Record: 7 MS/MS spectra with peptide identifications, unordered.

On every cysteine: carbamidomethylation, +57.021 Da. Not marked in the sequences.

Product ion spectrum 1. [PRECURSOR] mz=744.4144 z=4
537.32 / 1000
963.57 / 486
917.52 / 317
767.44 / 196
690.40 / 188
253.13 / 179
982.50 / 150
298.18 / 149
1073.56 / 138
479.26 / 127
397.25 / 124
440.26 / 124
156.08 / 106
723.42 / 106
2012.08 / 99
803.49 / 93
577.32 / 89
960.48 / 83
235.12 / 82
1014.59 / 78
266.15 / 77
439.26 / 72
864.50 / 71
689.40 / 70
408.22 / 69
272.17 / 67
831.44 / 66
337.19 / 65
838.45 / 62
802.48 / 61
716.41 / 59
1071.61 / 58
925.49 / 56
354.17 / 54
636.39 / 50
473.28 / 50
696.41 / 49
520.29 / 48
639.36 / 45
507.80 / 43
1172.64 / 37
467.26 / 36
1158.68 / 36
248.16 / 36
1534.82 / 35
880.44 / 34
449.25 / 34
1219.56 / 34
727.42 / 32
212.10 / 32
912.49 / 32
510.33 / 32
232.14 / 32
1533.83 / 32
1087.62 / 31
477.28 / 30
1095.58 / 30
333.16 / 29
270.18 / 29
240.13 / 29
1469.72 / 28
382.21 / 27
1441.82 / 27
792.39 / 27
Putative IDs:
- KPAAGLSAAPVPPAAAAPLLDLGSDSVPPAPR (high)
Formula: C134H220N36O40 | Matched intensity: 53% | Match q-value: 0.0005 | Protein's organism: Cricetulus griseus | Neutral mass: 2973.628 Da
Assigned peaks:
y5+	537.32
b11+	963.57
b9+	767.44
y10+	982.50
internal PPAAAA	479.26
y4+	440.26
y7+	723.42
y21+	2012.08
internal PPA	266.15
internal PLLD	439.26
b10+	864.50
b5-NH3+	408.22
y2+	272.17
internal PPAA	337.19
y8+	838.45
y6+	636.39
b11-H2O++	473.28
b8+	696.41
y5-NH3+	520.29
y15+	1533.83
y11+	1095.58
internal PAA	240.13
internal PAAAA	382.21
b17+	1441.82

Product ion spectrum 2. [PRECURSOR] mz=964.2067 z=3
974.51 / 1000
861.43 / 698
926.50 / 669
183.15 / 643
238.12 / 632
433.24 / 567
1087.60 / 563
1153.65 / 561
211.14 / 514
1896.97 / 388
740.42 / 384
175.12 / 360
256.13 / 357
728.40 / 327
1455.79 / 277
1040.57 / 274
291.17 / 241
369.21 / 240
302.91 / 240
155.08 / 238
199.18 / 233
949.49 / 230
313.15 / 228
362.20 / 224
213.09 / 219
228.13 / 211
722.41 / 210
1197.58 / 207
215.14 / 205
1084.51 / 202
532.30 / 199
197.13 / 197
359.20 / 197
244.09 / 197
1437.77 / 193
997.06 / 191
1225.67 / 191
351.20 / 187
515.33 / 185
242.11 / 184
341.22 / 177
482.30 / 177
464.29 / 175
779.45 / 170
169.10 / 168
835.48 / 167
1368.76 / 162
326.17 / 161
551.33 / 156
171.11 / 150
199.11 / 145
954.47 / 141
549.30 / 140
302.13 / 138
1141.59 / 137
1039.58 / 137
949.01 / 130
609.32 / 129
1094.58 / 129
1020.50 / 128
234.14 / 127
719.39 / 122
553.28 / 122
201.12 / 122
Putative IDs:
- LPDLTTVISVDAPLPGTLLLDDVVAAGSK (very high)
Formula: C130H220N30O43 | Matched intensity: 62% | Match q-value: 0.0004 | Protein's organism: Cricetulus griseus | Neutral mass: 2889.598 Da
Assigned peaks:
y10+	974.51
y9+	861.43
y19++	926.50
a2+	183.15
internal PGT-H2O	238.12
y5+	433.24
y11+	1087.60
b2+	211.14
b7+	740.42
internal PGT	256.13
y15++	728.40
y15+	1455.79
y3+	291.17
internal LPGT	369.21
internal PG	155.08
y4+	362.20
internal PD	213.09
b7-H2O+	722.41
internal LT	215.14
y6+	532.30
internal LT-H2O	197.13
y15-H2O+	1437.77
b12+	1225.67
internal PGTLL	482.30
internal AP	169.10
b8-H2O+	835.48
b3+	326.17
internal VA	171.11
internal SVD	302.13
b10+	1039.58
y2+	234.14
y15-H2O++	719.39
internal TV	201.12

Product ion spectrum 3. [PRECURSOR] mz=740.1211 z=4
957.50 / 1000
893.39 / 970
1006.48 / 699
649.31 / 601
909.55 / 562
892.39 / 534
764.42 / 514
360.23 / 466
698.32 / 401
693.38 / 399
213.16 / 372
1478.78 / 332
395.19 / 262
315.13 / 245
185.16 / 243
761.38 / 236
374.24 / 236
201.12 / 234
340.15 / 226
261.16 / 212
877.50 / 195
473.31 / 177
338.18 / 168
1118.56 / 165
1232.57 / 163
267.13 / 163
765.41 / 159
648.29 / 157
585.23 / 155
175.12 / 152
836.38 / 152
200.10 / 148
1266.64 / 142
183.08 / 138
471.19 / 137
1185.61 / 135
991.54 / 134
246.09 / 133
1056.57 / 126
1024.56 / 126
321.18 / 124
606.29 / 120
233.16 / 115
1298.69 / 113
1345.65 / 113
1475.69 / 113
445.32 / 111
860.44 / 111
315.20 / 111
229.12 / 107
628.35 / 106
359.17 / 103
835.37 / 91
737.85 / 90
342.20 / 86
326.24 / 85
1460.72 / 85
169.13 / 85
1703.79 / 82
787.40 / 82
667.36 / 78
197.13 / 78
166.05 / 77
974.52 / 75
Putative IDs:
- AQDLPTDVHTAFPHELEVPVLSEEQR (high)
Formula: C130H201N35O44 | Matched intensity: 18% | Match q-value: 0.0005 | Neutral mass: 2956.455 Da
Assigned peaks:
y8+	957.50
b3+	315.13
y6+	761.38
y5+	648.29
y1+	175.12
b2+	200.10
b2-NH3+	183.08
y10+	1185.61
y9+	1056.57
y11+	1298.69
y7+	860.44

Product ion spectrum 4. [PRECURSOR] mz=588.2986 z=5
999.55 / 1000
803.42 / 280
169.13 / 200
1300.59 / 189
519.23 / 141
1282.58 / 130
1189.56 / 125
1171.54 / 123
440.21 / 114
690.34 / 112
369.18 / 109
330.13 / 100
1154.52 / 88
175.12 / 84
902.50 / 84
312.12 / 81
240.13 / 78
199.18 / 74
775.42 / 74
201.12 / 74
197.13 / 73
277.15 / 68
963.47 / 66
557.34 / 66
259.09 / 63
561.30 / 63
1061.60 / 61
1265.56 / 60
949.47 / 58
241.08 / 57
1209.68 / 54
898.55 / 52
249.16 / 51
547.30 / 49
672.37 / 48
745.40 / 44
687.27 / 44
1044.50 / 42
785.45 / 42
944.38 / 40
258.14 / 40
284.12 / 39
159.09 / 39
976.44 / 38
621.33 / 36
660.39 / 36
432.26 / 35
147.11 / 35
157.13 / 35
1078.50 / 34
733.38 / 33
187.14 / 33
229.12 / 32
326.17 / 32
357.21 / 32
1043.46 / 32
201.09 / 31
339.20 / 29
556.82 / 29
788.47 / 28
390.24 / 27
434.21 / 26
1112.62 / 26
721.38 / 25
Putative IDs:
- EKVWAHYEEQPVEEALPVLEEKER (very high)
Formula: C132H201N33O43 | Matched intensity: 61% | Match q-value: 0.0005 | Neutral mass: 2936.457 Da
Assigned peaks:
y8+	999.55
y6+	803.42
internal PV-CO	169.13
b10+	1300.59
b10-H2O+	1282.58
y5+	690.34
internal EEA	330.13
b9-H2O+	1154.52
y1+	175.12
y7+	902.50
internal EEA-H2O	312.12
b2-H2O+	240.13
internal VE-CO	201.12
internal PV	197.13
internal EE	259.09
y4+	561.30
internal EE-H2O	241.08
b2+	258.14
immonium W	159.09
y3+	432.26
b6-H2O+	733.38
internal VE	229.12
internal PVE	326.17
b3+	357.21
internal EA	201.09
b3-H2O+	339.20
y9++	556.82
y9+	1112.62
y12++	721.38

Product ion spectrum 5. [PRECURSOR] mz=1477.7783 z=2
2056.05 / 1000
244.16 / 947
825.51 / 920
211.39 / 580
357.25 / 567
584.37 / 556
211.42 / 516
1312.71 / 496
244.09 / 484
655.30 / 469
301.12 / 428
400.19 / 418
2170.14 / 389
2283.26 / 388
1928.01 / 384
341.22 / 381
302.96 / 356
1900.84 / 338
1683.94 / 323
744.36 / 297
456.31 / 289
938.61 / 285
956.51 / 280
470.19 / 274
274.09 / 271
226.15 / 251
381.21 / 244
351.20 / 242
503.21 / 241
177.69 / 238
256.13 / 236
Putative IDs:
- NEGVSSVLLGASSAEQLMENIGAIQVLPK (high)
Formula: C127H216N34O44S | Matched intensity: 64% | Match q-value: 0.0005 | Neutral mass: 2953.542 Da
Assigned peaks:
y20+	2056.05
y2+	244.16
y8+	825.51
y3+	357.25
y5+	584.37
y12+	1312.71
b2+	244.09
b7-H2O+	655.30
b3+	301.12
b4+	400.19
y18+	1928.01
internal IQV	341.22
y4+	456.31
y9+	938.61
b10+	956.51
b5-NH3+	470.19
y2-H2O+	226.15

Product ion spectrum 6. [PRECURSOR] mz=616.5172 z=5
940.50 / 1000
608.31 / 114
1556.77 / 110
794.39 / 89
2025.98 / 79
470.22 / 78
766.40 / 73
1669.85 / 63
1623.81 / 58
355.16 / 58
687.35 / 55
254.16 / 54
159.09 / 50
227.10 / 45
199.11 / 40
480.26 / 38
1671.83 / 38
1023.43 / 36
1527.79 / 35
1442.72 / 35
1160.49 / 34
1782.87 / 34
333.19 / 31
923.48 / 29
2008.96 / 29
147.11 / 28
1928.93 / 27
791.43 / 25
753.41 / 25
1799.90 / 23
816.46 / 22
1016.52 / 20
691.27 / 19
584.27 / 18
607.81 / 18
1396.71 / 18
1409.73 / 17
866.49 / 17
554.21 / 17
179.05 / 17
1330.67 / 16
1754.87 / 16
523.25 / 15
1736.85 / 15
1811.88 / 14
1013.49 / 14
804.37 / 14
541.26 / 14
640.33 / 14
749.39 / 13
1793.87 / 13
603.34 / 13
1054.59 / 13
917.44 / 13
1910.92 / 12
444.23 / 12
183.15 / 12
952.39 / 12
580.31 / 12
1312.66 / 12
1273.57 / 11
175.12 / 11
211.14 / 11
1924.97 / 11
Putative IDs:
- IPEQSVVLLHACAHNPTGVDPRPEQWK (high)
Formula: C136H212N40O40S | Matched intensity: 65% | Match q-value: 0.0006 | Neutral mass: 3077.550 Da
Assigned peaks:
y7+	940.50
internal PRPEQ	608.31
internal PRPEQW	794.39
internal PTGVD	470.22
b15+	1669.85
internal PEQ	355.16
y5+	687.35
internal PR	254.16
immonium W	159.09
internal PE	227.10
internal PT	199.11
internal PRPE	480.26
y2+	333.19
y7-NH3+	923.48
y1+	147.11
b7+	753.41
b8+	866.49
b12-NH3+	1330.67
internal PEQSVV	640.33
y3-NH3+	444.23
a2+	183.15
y11+	1312.66
b2+	211.14
b18+	1924.97

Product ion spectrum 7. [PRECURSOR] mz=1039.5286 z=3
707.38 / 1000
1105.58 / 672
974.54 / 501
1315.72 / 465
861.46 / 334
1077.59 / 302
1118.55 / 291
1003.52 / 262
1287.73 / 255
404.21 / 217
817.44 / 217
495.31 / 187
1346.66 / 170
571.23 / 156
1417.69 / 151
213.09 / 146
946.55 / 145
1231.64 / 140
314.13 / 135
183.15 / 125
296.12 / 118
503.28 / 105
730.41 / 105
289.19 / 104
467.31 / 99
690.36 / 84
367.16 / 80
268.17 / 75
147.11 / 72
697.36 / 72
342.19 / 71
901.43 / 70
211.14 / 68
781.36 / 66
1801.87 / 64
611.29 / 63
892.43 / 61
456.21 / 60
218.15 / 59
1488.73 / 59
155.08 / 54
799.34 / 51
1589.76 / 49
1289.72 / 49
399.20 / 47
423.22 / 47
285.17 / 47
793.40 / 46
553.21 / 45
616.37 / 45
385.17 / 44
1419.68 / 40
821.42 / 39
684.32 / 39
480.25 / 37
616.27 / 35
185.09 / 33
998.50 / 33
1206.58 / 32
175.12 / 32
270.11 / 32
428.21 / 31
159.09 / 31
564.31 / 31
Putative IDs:
- RQPIPDPGLMPLPDTAADLDWSNLVDAAK (very high)
Formula: C138H218N36O44S | Matched intensity: 92% | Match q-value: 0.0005 | Protein's organism: Cricetulus griseus | Neutral mass: 3115.564 Da
Assigned peaks:
b6+	707.38
b10+	1105.58
b9+	974.54
b12+	1315.72
b8+	861.46
a10+	1077.59
y10+	1118.55
y9+	1003.52
a12+	1287.73
y4+	404.21
y8+	817.44
b4+	495.31
y12+	1346.66
internal PDTAAD	571.23
y13+	1417.69
internal PD	213.09
a9+	946.55
y11+	1231.64
internal PDT	314.13
internal PI-CO	183.15
internal PDT-H2O	296.12
y5+	503.28
y7+	730.41
y3+	289.19
a4+	467.31
b6-NH3+	690.36
internal PDPG	367.16
internal PGL	268.17
y1+	147.11
internal LMP	342.19
y17++	901.43
internal PI	211.14
y17+	1801.87
internal PDPGLM	611.29
y17-H2O++	892.43
internal PDTAA	456.21
y2+	218.15
y14+	1488.73
internal PG	155.08
y15+	1589.76
internal PGLM	399.20
internal PIPD	423.22
b2+	285.17
y6+	616.37
internal PDTA	385.17
internal PDPGL	480.25
internal PD-CO	185.09
internal DPG	270.11
immonium W	159.09

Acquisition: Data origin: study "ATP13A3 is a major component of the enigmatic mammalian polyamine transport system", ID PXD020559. Taxonomy: Cricetulus griseus. The digest was prepared with trypsin. Spectra were acquired on Q Exactive HF. The software merged each recognised isotope cluster into one peak at charge 1.